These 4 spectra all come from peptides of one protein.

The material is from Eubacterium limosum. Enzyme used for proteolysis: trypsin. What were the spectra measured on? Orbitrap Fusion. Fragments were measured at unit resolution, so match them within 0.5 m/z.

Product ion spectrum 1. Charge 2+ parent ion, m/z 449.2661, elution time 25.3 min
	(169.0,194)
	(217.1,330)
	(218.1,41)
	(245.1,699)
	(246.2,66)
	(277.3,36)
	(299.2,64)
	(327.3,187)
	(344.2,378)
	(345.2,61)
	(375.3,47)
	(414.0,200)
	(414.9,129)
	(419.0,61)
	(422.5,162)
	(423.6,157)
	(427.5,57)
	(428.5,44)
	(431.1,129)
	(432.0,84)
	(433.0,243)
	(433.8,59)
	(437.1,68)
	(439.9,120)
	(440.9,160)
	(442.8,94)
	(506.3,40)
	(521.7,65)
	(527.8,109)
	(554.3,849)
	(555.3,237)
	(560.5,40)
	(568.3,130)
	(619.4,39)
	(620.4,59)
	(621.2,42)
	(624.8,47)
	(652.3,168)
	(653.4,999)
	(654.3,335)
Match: LMVPPNVK
Match confidence: 99%
Lower-ranked matches: none found
Marked peaks:
	(169.0,194) = none
	(217.1,330) = a2
	(218.1,41) = none
	(245.1,699) = b2
	(246.2,66) = y2
	(277.3,36) = none
	(299.2,64) = none
	(327.3,187) = y6^2+
	(344.2,378) = b3
	(345.2,61) = none
	(375.3,47) = none
	(414.0,200) = none
	(414.9,129) = none
	(419.0,61) = none
	(422.5,162) = none
	(423.6,157) = none
	(427.5,57) = none
	(428.5,44) = none
	(431.1,129) = none
	(432.0,84) = none
	(433.0,243) = none
	(433.8,59) = none
	(437.1,68) = none
	(439.9,120) = none
	(440.9,160) = none
	(442.8,94) = none
	(506.3,40) = none
	(521.7,65) = none
	(527.8,109) = none
	(554.3,849) = y5
	(555.3,237) = y5 isotope
	(560.5,40) = none
	(568.3,130) = none
	(619.4,39) = none
	(620.4,59) = none
	(621.2,42) = none
	(624.8,47) = none
	(652.3,168) = b6
	(653.4,999) = y6
	(654.3,335) = y6 isotope

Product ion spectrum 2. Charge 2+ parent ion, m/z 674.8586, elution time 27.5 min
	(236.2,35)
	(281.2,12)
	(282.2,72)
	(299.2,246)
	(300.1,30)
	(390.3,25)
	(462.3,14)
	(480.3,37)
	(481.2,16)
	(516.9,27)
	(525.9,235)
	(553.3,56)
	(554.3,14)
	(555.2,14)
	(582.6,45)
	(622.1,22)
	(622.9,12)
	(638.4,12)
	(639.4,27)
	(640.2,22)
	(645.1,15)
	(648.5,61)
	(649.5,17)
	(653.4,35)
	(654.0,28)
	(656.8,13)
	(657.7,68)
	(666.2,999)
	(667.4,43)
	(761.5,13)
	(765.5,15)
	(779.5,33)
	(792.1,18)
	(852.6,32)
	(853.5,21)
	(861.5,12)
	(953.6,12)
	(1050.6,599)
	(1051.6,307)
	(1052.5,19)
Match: QGIPTSVLYNEK
Match confidence: 99%
Lower-ranked matches: none found
Marked peaks:
	(236.2,35) = none
	(281.2,12) = b3-18
	(282.2,72) = b3-17
	(299.2,246) = b3
	(300.1,30) = none
	(390.3,25) = y3
	(462.3,14) = none
	(480.3,37) = b5-17
	(481.2,16) = b5-17 isotope
	(516.9,27) = y9-18^2+
	(525.9,235) = y9^2+
	(553.3,56) = y4
	(554.3,14) = y4 isotope
	(555.2,14) = none
	(582.6,45) = y10^2+
	(622.1,22) = none
	(622.9,12) = none
	(638.4,12) = none
	(639.4,27) = none
	(640.2,22) = none
	(645.1,15) = none
	(648.5,61) = y5-18
	(649.5,17) = y5-18 isotope
	(653.4,35) = none
	(654.0,28) = none
	(656.8,13) = none
	(657.7,68) = none
	(666.2,999) = p-18^2+
	(667.4,43) = none
	(761.5,13) = none
	(765.5,15) = none
	(779.5,33) = b8-17
	(792.1,18) = none
	(852.6,32) = y7
	(853.5,21) = y7 isotope
	(861.5,12) = none
	(953.6,12) = none
	(1050.6,599) = y9
	(1051.6,307) = y9 isotope
	(1052.5,19) = none

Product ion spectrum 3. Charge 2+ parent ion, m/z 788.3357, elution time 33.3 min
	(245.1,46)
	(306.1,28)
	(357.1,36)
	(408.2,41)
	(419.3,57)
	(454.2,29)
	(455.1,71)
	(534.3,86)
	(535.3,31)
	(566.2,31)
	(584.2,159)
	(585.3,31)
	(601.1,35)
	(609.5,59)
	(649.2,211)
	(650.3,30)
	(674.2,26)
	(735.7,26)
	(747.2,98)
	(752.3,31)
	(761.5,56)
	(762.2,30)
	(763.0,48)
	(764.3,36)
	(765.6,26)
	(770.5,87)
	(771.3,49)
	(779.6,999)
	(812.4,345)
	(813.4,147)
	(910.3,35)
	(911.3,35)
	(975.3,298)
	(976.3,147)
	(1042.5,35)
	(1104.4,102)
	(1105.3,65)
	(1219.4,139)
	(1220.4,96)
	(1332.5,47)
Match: QDIDEYYDDLMR
Match confidence: 99%
Lower-ranked matches: none found
Marked peaks:
	(245.1,46) = none
	(306.1,28) = y2
	(357.1,36) = b3
	(408.2,41) = none
	(419.3,57) = y3
	(454.2,29) = b4-18
	(455.1,71) = b4-17
	(534.3,86) = y4
	(535.3,31) = y4 isotope
	(566.2,31) = none
	(584.2,159) = b5-17
	(585.3,31) = b5-17 isotope
	(601.1,35) = b5
	(609.5,59) = none
	(649.2,211) = y5
	(650.3,30) = y5 isotope
	(674.2,26) = none
	(735.7,26) = none
	(747.2,98) = b6-17
	(752.3,31) = none
	(761.5,56) = none
	(762.2,30) = none
	(763.0,48) = none
	(764.3,36) = b6
	(765.6,26) = none
	(770.5,87) = none
	(771.3,49) = none
	(779.6,999) = p-18^2+
	(812.4,345) = y6
	(813.4,147) = y6 isotope
	(910.3,35) = b7-17
	(911.3,35) = none
	(975.3,298) = y7
	(976.3,147) = y7 isotope
	(1042.5,35) = b8
	(1104.4,102) = y8
	(1105.3,65) = y8 isotope
	(1219.4,139) = y9
	(1220.4,96) = y9 isotope
	(1332.5,47) = y10

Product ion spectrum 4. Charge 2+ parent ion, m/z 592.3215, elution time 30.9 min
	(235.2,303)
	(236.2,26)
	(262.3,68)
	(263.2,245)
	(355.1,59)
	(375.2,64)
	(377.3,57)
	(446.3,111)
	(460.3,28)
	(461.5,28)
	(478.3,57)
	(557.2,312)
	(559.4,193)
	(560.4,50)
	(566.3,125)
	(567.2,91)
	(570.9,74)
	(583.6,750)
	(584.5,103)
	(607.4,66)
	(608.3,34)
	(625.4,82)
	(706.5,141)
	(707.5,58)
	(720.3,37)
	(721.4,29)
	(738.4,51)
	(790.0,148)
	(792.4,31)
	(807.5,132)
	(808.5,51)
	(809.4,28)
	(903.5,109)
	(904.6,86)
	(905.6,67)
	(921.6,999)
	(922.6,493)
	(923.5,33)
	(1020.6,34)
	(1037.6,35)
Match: YVNTFLALDK
Match confidence: 99%
Lower-ranked matches: none found
Marked peaks:
	(235.2,303) = a2
	(236.2,26) = none
	(262.3,68) = y2
	(263.2,245) = b2
	(355.1,59) = none
	(375.2,64) = y3
	(377.3,57) = b3
	(446.3,111) = y4
	(460.3,28) = b4-18
	(461.5,28) = none
	(478.3,57) = b4
	(557.2,312) = none
	(559.4,193) = y5
	(560.4,50) = y5 isotope
	(566.3,125) = none
	(567.2,91) = none
	(570.9,74) = none
	(583.6,750) = p-18^2+
	(584.5,103) = none
	(607.4,66) = b5-18
	(608.3,34) = none
	(625.4,82) = b5
	(706.5,141) = y6
	(707.5,58) = y6 isotope
	(720.3,37) = none
	(721.4,29) = none
	(738.4,51) = b6
	(790.0,148) = none
	(792.4,31) = b7-17
	(807.5,132) = y7
	(808.5,51) = y7 isotope
	(809.4,28) = b7
	(903.5,109) = y8-18
	(904.6,86) = none
	(905.6,67) = none
	(921.6,999) = y8
	(922.6,493) = none
	(923.5,33) = none
	(1020.6,34) = none
	(1037.6,35) = b9

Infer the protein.
V-type ATP synthase alpha chain (atpA, A0AAC9QWM9).

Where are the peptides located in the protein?
LMVPPNVK (155-162), YVNTFLALDK (414-423), QGIPTSVLYNEK (544-555), QDIDEYYDDLMR (580-591).

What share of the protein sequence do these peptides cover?
They account for 42 of the protein's 595 residues (7%).